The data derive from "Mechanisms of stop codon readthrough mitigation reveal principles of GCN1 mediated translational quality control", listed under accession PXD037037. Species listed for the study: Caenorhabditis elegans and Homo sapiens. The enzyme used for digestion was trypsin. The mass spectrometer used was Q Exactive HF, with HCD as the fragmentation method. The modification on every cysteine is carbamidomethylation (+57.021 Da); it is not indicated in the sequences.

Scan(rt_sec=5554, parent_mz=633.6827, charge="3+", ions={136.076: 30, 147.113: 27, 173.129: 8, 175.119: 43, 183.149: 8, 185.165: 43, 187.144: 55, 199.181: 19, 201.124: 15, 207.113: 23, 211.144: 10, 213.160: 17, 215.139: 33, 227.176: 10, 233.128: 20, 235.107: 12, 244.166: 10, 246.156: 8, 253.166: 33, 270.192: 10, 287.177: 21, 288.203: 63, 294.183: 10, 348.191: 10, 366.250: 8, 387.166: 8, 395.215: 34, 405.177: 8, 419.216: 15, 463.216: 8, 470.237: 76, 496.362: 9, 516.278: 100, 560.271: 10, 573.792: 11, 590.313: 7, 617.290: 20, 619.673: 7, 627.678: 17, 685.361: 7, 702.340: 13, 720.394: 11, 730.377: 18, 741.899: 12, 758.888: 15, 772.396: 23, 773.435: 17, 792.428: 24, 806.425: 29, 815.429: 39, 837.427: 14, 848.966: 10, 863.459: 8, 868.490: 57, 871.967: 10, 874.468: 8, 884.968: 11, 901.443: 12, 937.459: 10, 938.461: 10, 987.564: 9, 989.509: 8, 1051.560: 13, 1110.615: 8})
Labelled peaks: y1 +R (175.119), y2 +L (288.203), y4²⁺ +RE (287.177), y6²⁺ +SE (395.215), y8²⁺ +LE (516.278), y9²⁺ +D (573.792), y11²⁺ +QE (702.340), y12²⁺ +L (758.888), y13²⁺ +L (815.429), b2 +IR (270.192), b4 +LL (496.362), b7 +QED (868.490), b9 +LE (1110.615), b12²⁺ +SER (741.899), b13²⁺ +E (806.425), y5-NH3 (685.361), y6-NH3 (772.396), y7-NH3 (901.443), y14-NH3²⁺ (884.968), b2-NH3 (253.166), b3-NH3 (366.250), precursor-H2O³⁺ (627.678), int LL-CO (199.181), int LL (227.176)
Suggested sequence: IRLLQEDLESERELR [0.99]
PTMs: none
Precursor mass error: +2.2 ppm
Intensity explained: 47%
Protein match: Paramyosin (unc-15, P10567)
Protein's organism: Caenorhabditis elegans
Measured neutral mass: 1898.026 Da
Order not shown by the fragments: I1-R2, Q5-E6, L8-E9, S10-E11